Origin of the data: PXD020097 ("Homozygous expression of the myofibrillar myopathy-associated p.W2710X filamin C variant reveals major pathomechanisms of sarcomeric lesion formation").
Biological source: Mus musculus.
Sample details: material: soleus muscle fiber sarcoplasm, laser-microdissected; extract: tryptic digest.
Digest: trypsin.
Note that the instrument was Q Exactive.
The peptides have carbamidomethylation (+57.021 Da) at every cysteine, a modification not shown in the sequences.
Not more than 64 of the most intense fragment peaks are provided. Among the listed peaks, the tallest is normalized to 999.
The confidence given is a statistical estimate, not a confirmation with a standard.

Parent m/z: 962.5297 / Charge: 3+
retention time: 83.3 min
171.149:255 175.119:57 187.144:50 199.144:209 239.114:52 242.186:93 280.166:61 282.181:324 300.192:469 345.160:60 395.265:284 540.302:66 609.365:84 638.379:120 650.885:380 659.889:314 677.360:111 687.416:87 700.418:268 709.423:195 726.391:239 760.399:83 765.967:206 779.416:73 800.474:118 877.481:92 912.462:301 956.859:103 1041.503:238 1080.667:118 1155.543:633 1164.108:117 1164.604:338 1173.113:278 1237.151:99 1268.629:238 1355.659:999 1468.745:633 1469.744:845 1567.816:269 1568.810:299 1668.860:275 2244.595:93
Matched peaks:
  175.119 y1
  726.391 y5
  912.462 y7
  1041.503 y8
  1155.543 y9
  1268.629 y10
  1355.659 y11
  1468.745 y12
  1567.816 y13
  1668.860 y14
  1173.113 y20++
  1237.151 y21++
  199.144 b2
  300.192 b3
  1080.667 b10
  609.365 b11++
  659.889 b12++
  709.423 b13++
  765.967 b14++
  1164.108 y20-H2O++
  1164.604 y20-NH3++
  282.181 b3-H2O
  395.265 b4-H2O
  650.885 b12-H2O++
  700.418 b13-H2O++
  800.474 b15-H2O++
  171.149 a2
  956.859 precursor-NH3+++
  239.114 int. HT
  242.186 int. LK
  540.302 int. PTVLE
  677.360 int. PTVLEH
  1469.744 y12 13C
  1568.810 y13 13C
Candidate: VVTLKPTVLEHTVISLNEGEQYLFR
Estimated confidence: high
PTMs: none; Formula: C132H213N33O39; Precursor error: -0.9 ppm; Intensity explained: 93%; Bond coverage: 15 of 24; Protein match: Titin (Ttn, A2ASS6); Observed mass: 2884.567 Da; Order taken from the database: P6-E10, G19-E20, Q21-F24